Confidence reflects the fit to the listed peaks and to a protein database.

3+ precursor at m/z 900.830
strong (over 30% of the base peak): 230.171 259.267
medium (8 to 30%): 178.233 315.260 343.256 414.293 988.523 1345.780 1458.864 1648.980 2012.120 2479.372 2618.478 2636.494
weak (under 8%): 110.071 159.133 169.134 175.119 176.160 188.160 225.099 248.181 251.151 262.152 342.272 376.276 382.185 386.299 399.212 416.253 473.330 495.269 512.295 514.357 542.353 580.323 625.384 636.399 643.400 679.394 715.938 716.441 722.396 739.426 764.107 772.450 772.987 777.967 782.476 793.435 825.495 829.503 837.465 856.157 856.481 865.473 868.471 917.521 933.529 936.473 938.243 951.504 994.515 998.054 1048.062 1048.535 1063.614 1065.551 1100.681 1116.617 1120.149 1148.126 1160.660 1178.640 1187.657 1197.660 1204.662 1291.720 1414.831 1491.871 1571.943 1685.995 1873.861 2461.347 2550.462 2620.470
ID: [+229.1629]-IAQTETDK[+229.1629]LLNM[+15.9949]ENILHSR [firm]
Mods: a TMT 6/10/11-plex tag on the N-terminus, a TMT 6/10/11-plex tag on K8 and oxidation on M12; Elemental formula: C110[13C]8H200N30[15N]2O37S; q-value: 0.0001; Protein: Negative regulator of genetic competence ClpC/MecB (clpC, P37571); Measured neutral mass: 2699.468 Da; Stretches of unproven order: T6-D7
Annotation: 110.071 [Imm-H], 175.119 [y1+], 230.171 [intact tag], 262.152 [y2+], 315.260 [a1+], 343.256 [b1+], 382.185 [y3-NH3+], 386.299 [a2+], 399.212 [y3+], 414.293 [b2+], 495.269 [y4-NH3+], 512.295 [y4+], 514.357 [a3+], 542.353 [b3+], 625.384 [y5+], 643.400 [b4+], 722.396 [y6-NH3+], 739.426 [y6+], 772.450 [b5+], 777.967 [b10-NH3++], 868.471 [y7+], 951.504 [y8-CH4SO+], 988.523 [b7+], 1065.551 [y9-CH4SO+], 1178.640 [y10-CH4SO+], 1291.720 [y11-CH4SO+], 1345.780 [b8+], 1458.864 [b9+], 1571.943 [b10+], 1648.980 [y12-CH4SO+], 1685.995 [b11+], 2012.120 [b14-CH4SO+]

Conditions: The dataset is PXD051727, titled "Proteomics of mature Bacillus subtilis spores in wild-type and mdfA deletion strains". Sampled organism(s): Bacillus subtilis PY79. The sample: strain: PY79; material: mature spores; extract: high pH reversed-phase peptide fraction; fraction: 4. The proteins were cleaved with trypsin. Instrument used: Orbitrap Fusion.